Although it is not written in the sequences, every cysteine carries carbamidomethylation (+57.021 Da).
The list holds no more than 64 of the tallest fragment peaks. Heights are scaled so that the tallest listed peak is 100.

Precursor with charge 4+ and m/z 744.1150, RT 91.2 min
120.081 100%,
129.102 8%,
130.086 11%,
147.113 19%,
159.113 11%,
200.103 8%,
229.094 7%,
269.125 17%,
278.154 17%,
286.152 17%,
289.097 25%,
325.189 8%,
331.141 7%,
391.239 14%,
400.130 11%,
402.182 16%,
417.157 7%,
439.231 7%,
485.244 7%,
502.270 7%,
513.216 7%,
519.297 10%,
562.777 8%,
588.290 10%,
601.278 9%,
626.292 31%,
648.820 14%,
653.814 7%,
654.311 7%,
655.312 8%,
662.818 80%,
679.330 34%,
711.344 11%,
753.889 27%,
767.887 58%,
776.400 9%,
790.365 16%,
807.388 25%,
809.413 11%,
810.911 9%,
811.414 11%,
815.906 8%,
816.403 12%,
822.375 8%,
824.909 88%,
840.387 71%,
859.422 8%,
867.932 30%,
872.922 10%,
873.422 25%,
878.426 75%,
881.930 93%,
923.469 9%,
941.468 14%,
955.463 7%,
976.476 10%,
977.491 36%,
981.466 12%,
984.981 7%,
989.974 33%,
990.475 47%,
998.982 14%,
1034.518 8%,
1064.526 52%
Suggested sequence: ERPQDVDQREAPLNNFSVAQCQLMK
How sure: confident, 99%
Chemical formula: C124H201N39O42S2 | Calculated mass: 2972.4233 Da | Mass error: +2.6 ppm | Bond coverage: 18 of 24 | Precursor neutral mass: 2972.431 Da | Order not shown by the fragments: E1-R2, P3-D5, V6-D7, Q8-R9, E10-A11
Annotated peaks:
120.081	Imm-F
129.102	y1-H2O
130.086	y1-NH3
147.113	y1
200.103	internal AQ
229.094	internal NN
269.125	b2-NH3
278.154	y2
286.152	b2
289.097	internal QC
325.189	internal PLN
391.239	y3
402.182	internal CQL
417.157	internal QCQ
439.231	internal PLNN
502.270	y4-NH3
519.297	y4
562.777	b9^2
588.290	b15^3
626.292	b5
653.814	b11-H2O^2
654.311	b11-NH3^2
662.818	b11^2
679.330	y5
711.344	b12^2
767.887	b13^2
790.365	y6-NH3
807.388	y6
815.906	b14-H2O^2
816.403	b14-H2O^2 isotope
822.375	b7-H2O
824.909	b14^2
840.387	b7
872.922	b15-H2O^2
873.422	b15-NH3^2
878.426	y7
881.930	b15^2
955.463	b16^2
977.491	y8
989.974	b17-H2O^2
990.475	b17-NH3^2
998.982	b17^2
1064.526	y9

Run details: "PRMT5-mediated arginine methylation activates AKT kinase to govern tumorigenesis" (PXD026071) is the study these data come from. Species of origin: Homo sapiens. The study asks whether arginine methylation directly regulates AKT kinase activity and identifies PRMT5-mediated symmetric dimethylation of AKT1 at R391. For mass spectrometry, HA-AKT1 was expressed in HEK293T cells, immunoprecipitated, gel-purified and digested to map the methylation site. Conditions of this sample: strain: HEK293T; material: cells; genotype: HA-AKT1 overexpression; time: 48 h post transfection; extract: HA immunoprecipitation, AKT1 gel band. For digestion, trypsin was used. Tandem mass spectra were obtained on Orbitrap Fusion Lumos by means of HCD fragmentation.